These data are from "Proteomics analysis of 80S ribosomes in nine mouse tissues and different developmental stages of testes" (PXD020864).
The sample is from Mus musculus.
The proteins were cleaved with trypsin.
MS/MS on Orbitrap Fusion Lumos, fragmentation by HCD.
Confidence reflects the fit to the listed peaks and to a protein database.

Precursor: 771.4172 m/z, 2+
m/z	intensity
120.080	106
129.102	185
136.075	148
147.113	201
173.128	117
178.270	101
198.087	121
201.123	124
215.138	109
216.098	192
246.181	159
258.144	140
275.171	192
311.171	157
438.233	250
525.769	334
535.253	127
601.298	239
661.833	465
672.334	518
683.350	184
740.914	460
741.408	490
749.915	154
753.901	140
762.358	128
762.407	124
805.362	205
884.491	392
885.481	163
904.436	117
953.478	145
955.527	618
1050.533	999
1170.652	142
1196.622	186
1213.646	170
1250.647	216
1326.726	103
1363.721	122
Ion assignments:
ion	m/z
y1 +K	147.113
y2 +Q	275.171
y3 +Y	438.233
y4 +Y	601.298
y5 +A	672.334
y7 +LV	884.491
y8 +A	955.527
y10 +SK[Carbamyl]	1213.646
y11 +I	1326.726
b2 +QS	216.098
y1-H2O	129.102
y2-NH3	258.144
y10-NH3	1196.622
b2-H2O	198.087
b3-H2O	311.171
b11-NH3	1250.647
precursor-H2O^2+	762.407
int SI-CO	173.128
int SI	201.123
imm(Y)	136.075
Hits: {"QSISK[Carbamyl]ALVAYYQK": "probable"}
Modified residues: carbamylation on K5; Elemental formula: C70H112N18O21; Monoisotopic mass: 1540.8249 Da; Precursor error: -3.3 ppm; Matched intensity: 48%; Bonds covered: 9 of 12; Taxon: Mus musculus; Precursor neutral mass: 1540.820 Da; Order not shown by the fragments: Q1-S2, S4-K5, L7-V8